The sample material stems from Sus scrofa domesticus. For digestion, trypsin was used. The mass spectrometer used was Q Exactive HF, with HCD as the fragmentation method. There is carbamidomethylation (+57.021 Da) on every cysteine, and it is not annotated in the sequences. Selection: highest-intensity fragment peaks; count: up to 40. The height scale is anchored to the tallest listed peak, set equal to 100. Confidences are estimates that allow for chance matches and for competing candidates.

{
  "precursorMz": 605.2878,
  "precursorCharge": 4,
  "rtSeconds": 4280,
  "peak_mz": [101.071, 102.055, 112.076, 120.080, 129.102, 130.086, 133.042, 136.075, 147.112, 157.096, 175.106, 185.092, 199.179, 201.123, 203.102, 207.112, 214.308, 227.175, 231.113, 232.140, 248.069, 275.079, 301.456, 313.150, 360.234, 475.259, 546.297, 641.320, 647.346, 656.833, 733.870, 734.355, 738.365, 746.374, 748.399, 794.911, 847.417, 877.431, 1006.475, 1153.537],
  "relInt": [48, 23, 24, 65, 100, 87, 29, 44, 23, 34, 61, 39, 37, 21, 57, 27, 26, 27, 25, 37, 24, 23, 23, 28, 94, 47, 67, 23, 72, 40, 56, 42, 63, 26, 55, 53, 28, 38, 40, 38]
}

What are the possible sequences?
{"TTQFSCNLGQKFEETTADGRK": "high, 99%"}

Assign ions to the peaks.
{"Imm-Q": 101.071, "Imm-E": 102.055, "Imm-F": 120.080, "y1-H2O+": 129.102, "y1-NH3+": 130.086, "Imm-C(cam)": 133.042, "y1+": 147.112, "a2+": 175.106, "b2-H2O+": 185.092, "b2+": 203.102, "internal SC": 248.069, "internal CN": 275.079, "b3-H2O+": 313.150, "y3+": 360.234, "y4+": 475.259, "y5+": 546.297, "y11++": 641.320, "y6+": 647.346, "y13++": 733.870, "y7+": 748.399, "y15++": 847.417, "y8+": 877.431, "y9+": 1006.475, "y10+": 1153.537}

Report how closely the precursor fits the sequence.
The error is -2.5 ppm, given a calculated m/z of 605.2893.

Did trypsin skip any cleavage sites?
Missed cleavage count: 2; located after K11 and R20.

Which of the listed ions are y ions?
y1, y3, y4, y5, y6, y7, y8, y9, y10, y11, y13 and y15.